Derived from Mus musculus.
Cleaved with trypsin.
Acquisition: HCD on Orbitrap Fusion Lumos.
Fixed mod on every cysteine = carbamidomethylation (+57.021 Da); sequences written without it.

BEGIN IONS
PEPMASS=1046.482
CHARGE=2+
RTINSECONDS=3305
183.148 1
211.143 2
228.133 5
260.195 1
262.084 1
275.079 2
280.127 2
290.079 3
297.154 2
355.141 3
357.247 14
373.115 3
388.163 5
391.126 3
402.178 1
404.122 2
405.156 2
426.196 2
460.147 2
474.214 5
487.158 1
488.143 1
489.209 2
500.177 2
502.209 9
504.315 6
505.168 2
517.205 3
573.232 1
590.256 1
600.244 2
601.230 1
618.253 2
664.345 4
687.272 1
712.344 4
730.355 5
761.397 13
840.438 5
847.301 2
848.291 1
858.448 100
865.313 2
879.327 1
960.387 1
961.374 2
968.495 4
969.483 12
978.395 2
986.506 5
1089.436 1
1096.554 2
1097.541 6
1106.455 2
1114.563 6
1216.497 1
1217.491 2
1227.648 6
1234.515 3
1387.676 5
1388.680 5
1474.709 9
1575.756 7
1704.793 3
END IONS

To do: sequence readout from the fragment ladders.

The precursor, m/z 1046.482 with charge state 2+, has neutral mass 2090.949 Da.

y series from the C-terminal end, starting value H2O + H+ (19.018):
y2 260.195: +241.177 = a gap that could be K + L/I
y3 357.247: +97.052 = P
y4 504.315: +147.068 = F
y5 664.345: +160.030 = C(+57.02)
y6 761.397: +97.052 = P
y7 858.448: +97.051 = P
y8 986.506: +128.058 = Q
y9 1114.563: +128.057 = Q
y10 1227.648: +113.085 = L/I
y11 1387.676: +160.028 = C(+57.02)
y12 1474.709: +87.033 = S
y13 1575.756: +101.047 = T
y14 1704.793: +129.037 = E
Difference between MH+ and the last y ion: 387.16 = an unread stretch

b series (read from the N-terminus; start 1.007, a proton):
b2 228.133: +227.126 = a gap that could be A + R, or L/I + N, or Q + V
b3 388.163: +160.030 = C(+57.02)
b4 517.205: +129.042 = E
b5 618.253: +101.048 = T
b7 865.313: +247.060 = a gap that could be C(+57.02) + S
b8 978.395: +113.082 = L/I
b9 1106.455: +128.060 = Q
b10 1234.515: +128.060 = Q

Reading, N- to C-terminus: (227.126 Da)CETSCLQQPPCFP(241.177 Da) (unresolved stretches are given as masses). L is written for L/I.

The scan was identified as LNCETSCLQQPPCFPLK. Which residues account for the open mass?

227.126 = LN (calculated 227.127)
241.177 = LK (calculated 241.179)
Whole peptide: calculated 2090.959 Da, measured 2090.949.

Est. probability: 99%
Annotation: 858.448 -> y7 | 357.247 -> y3 | 761.397 -> y6 | 969.483 -> y8-NH3 | 502.209 -> PPCF internal | 1474.709 -> y12 | 1575.756 -> y13 | 1227.648 -> y10 | 1097.541 -> y9-NH3 | 1114.563 -> y9 | 504.315 -> y4 | 1388.680 -> y11 isotope | 388.163 -> b3 | 986.506 -> y8 | 1387.676 -> y11 | 228.133 -> b2 | 712.344 -> PPCFPL internal | 664.345 -> y5 | 290.079 -> CE internal | 391.126 -> CET internal | 355.141 -> PPC internal | 1704.793 -> y14 | 373.115 -> CET-H2O internal | 517.205 -> b4 | 1234.515 -> b10 | 618.253 -> b5 | 404.122 -> NCE internal | 275.079 -> NC internal | 1106.455 -> b9 | 1217.491 -> b10-NH3 | 865.313 -> b7 | 847.301 -> b7-H2O | 489.209 -> a4 | 505.168 -> NCET internal | 211.143 -> PL internal | 961.374 -> b8-NH3 | 405.156 -> PCF internal | 978.395 -> b8 | 600.244 -> b5-H2O | 500.177 -> b4-NH3 | 687.272 -> b6-H2O | 262.084 -> CE-CO internal | 183.148 -> PL-CO internal | 1216.497 -> b10-H2O | 960.387 -> b8-H2O | 402.178 -> CLQ internal | 1089.436 -> b9-NH3 | 260.195 -> y2 | 848.291 -> b7-NH3 | 601.230 -> b5-NH3 | 590.256 -> a5